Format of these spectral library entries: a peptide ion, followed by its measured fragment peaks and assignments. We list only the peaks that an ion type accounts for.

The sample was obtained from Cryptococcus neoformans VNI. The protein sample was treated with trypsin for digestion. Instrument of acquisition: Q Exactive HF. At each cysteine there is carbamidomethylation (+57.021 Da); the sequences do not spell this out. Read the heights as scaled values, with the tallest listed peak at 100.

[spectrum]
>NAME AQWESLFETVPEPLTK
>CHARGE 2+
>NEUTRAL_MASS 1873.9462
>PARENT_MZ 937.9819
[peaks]
72.081  6 = immonium V
86.097  20 = immonium L/I
120.081  10 = immonium F
147.113  16 = y1
159.092  26 = immonium W
183.076  20 = b2-NH3
200.103  96 = b2
248.160  19 = y2
316.129  28 = int. WE
385.152  9 = int. WES-H2O
386.181  30 = b3
403.160  19 = int. WES
444.188  7 = int. QWE
458.297  75 = y4
515.225  19 = b4
584.245  8 = b5-H2O
602.257  15 = b5
684.393  100 = y6
697.328  11 = b6-H2O
715.340  12 = b6
783.459  10 = y7
Certainty: confident, 99%